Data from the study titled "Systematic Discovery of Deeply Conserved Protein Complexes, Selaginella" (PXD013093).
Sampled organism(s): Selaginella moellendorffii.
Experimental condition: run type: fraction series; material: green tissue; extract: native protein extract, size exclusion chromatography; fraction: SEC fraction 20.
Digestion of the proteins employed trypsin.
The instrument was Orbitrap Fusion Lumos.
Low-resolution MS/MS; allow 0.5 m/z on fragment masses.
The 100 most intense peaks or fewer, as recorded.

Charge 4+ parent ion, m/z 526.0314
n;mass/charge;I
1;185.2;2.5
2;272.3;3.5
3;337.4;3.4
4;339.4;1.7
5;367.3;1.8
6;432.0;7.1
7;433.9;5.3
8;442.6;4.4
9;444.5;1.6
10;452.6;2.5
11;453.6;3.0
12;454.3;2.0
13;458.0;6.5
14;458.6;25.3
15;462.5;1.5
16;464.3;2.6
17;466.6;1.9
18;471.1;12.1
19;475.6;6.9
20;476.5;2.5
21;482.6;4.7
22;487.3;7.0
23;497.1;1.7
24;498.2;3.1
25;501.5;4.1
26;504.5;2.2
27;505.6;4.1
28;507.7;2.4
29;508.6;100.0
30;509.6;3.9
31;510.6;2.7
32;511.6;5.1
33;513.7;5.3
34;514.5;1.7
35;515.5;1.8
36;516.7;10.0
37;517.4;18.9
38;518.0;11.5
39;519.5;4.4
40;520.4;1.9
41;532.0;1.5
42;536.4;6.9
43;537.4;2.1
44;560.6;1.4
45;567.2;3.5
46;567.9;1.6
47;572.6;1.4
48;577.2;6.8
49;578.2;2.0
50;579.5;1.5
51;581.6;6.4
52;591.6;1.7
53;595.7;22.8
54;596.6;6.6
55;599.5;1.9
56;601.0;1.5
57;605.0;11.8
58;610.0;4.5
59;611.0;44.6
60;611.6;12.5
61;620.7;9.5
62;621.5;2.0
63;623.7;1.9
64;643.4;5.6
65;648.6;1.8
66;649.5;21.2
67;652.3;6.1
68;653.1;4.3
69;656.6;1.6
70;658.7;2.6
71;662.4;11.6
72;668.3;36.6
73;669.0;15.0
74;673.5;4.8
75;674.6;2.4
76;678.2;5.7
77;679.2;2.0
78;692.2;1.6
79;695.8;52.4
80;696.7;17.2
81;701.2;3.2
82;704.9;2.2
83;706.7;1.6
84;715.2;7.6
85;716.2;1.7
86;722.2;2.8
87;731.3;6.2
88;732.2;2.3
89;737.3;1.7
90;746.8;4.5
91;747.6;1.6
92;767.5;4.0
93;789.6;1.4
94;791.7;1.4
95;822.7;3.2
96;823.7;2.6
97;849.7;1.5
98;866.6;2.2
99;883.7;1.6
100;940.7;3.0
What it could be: {"VGDPLKHDSLVGPLHSSQSK": "99%"}
Mods: none; Elemental formula: C91H149N27O30; Matched intensity: 23%; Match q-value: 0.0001; From protein: aldehyde dehydrogenase (NAD(+)) (SELMODRAFT_164276, D8QN83)
What each peak is:
y(17)^3 611.0
y(19)^3 668.3
b(13)-H2O^2 649.5
y(13)-H2O^2 669.0
y(12)-H2O^2 611.6
y(9)^2 or b(14)-H2O^3 471.1
y(12)^2 620.7
y(5) 536.4
b(3) 272.3
y(5) M+1 537.4